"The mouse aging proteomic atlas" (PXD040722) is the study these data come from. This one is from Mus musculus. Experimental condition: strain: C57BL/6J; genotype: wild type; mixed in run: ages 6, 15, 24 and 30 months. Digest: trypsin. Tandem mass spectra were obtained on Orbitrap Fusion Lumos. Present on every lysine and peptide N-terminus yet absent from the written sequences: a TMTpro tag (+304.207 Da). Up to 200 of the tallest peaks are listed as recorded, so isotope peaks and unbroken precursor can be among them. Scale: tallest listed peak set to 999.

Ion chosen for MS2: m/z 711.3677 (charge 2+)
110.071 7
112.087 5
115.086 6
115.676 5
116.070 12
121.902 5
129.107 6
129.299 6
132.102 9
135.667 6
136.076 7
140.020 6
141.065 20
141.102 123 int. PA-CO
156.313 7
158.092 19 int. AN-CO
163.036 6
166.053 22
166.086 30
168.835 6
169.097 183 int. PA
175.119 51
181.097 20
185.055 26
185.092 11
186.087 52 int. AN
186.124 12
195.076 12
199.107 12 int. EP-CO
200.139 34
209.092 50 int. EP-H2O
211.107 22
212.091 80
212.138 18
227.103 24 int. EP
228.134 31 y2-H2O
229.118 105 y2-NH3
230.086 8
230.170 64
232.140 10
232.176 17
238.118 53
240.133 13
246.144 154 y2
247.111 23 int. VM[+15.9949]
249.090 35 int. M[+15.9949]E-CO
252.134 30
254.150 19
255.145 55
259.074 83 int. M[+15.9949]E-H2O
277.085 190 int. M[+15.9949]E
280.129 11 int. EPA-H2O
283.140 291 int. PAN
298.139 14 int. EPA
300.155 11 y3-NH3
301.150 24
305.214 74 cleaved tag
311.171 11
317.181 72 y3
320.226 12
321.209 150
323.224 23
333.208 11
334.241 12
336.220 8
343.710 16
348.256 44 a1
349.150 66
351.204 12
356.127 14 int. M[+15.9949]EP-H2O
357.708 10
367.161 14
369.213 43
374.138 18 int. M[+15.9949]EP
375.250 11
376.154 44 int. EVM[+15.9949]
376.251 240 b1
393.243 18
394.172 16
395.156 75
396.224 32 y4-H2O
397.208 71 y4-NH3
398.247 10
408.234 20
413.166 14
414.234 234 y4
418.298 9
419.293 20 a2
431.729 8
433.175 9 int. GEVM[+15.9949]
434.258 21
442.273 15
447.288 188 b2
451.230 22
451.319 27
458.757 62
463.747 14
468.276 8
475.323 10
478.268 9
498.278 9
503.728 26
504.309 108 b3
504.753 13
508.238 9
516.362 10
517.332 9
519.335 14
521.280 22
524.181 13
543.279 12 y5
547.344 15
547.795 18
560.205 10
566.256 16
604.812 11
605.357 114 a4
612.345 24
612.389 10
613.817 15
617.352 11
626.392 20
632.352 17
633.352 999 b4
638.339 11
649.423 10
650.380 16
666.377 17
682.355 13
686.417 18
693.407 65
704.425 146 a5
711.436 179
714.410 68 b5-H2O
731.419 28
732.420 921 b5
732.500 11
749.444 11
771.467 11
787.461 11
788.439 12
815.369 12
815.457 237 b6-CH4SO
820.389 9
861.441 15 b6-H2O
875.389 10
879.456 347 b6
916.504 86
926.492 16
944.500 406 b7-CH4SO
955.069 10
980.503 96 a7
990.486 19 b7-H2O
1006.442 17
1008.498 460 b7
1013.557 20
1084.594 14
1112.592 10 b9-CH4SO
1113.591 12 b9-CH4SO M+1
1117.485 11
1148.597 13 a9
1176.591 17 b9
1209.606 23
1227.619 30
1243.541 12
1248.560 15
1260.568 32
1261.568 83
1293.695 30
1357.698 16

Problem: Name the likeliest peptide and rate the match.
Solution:
#1 AAGEVM[+15.9949]EPANL | high, 99%